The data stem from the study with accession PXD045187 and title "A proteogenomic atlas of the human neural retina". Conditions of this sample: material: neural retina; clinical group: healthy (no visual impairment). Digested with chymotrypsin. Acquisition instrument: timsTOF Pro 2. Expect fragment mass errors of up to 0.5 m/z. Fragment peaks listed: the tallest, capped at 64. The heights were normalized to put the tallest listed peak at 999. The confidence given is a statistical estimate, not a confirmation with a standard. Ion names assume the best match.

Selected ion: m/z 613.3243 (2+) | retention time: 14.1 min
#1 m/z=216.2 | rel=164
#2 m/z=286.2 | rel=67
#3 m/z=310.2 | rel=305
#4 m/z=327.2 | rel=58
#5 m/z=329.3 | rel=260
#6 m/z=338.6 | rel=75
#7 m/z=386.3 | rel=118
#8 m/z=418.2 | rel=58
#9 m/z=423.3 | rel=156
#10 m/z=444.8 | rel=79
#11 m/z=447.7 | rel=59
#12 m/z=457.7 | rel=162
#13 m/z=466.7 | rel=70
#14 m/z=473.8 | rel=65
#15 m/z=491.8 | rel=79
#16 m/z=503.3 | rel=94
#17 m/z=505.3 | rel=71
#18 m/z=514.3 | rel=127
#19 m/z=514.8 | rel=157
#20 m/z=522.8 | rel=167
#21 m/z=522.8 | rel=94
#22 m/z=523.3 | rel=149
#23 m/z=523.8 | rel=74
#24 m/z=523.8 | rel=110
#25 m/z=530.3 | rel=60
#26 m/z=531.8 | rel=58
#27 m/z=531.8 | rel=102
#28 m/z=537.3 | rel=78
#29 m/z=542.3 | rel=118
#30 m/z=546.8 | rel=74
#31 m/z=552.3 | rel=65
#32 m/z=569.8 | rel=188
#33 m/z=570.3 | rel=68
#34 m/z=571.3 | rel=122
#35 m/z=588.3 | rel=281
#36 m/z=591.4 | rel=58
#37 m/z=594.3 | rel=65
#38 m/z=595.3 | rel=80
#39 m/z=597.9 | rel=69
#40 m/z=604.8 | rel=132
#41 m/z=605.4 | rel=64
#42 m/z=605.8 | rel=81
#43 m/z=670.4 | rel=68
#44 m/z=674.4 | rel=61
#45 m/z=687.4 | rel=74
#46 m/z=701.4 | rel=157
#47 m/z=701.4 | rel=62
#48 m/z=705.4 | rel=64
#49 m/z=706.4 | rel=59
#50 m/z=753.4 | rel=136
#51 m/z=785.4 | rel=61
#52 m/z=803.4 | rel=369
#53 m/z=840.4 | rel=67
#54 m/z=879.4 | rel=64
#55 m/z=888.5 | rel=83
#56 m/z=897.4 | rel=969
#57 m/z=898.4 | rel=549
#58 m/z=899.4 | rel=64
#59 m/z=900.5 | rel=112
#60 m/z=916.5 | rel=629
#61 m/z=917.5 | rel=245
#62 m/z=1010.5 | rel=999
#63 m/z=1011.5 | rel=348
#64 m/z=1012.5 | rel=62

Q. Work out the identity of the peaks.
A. 310.2 [y2]; 423.3 [y3]; 537.3 [y4]; 753.4 [y6]; 840.4 [y7]; 897.4 [y8]; 1010.5 [y9]; 569.8 [y10 2+]; 216.2 [b2]; 329.3 [b3]; 386.3 [b4]; 803.4 [b8]; 916.5 [b9]; 522.8 [b10 2+]; 879.4 [y8-H2O]; 785.4 [b8-H2O]; 888.5 [a9]; 898.4 [y8 isotope]; 917.5 [b9 isotope]; 1011.5 [y9 isotope]

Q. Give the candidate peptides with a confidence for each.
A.
  SKIGSTDNIKY | 0.98

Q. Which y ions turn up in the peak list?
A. y2, y3, y4, y6, y7, y8, y9 and y10.